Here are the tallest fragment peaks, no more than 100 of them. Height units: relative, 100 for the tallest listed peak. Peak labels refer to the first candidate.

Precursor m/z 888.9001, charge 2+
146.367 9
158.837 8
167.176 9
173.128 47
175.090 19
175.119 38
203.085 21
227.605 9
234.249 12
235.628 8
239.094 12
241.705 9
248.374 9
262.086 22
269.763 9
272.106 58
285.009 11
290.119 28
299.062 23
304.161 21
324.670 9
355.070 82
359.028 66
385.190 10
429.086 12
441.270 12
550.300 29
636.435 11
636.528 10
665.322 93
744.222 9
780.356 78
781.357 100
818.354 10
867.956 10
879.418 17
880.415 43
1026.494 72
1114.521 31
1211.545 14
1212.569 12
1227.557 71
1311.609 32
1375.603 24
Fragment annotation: 175.090 = a2, 175.119 = y1, 203.085 = b2, 262.086 = int(M(+15.99)N), 272.106 = b3-H2O, 290.119 = b3, 304.161 = y2, 385.190 = b4-H2O, 550.300 = y4, 665.322 = y5, 780.356 = y6, 879.418 = y7, 1026.494 = y8, 1227.557 = y10
Sequences that fit:
1) AMSIM(+15.99)NSFVN(+0.98)DVFER [0.99]
Calculated monoisotopic mass: 1775.7859 Da | Precursor error: -0.1 ppm | Cleavages seen: 10 of 14 | Neutral mass: 1775.786 Da | Residues whose order the peaks leave open: A1-M2, I4-M5, N6-S7, V12-F13

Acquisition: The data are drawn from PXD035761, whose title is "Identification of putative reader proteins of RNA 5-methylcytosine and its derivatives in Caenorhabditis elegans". Derived from Caenorhabditis elegans. Sample conditions: material: whole worm lysate, RNA bait pulldown; time: gravid adult; medium: NGM plates with E. coli HB101. Cleaved with trypsin. Acquisition was done on Q Exactive. Fragment m/z values are singly charged equivalents where a charge could be assigned, and as recorded otherwise.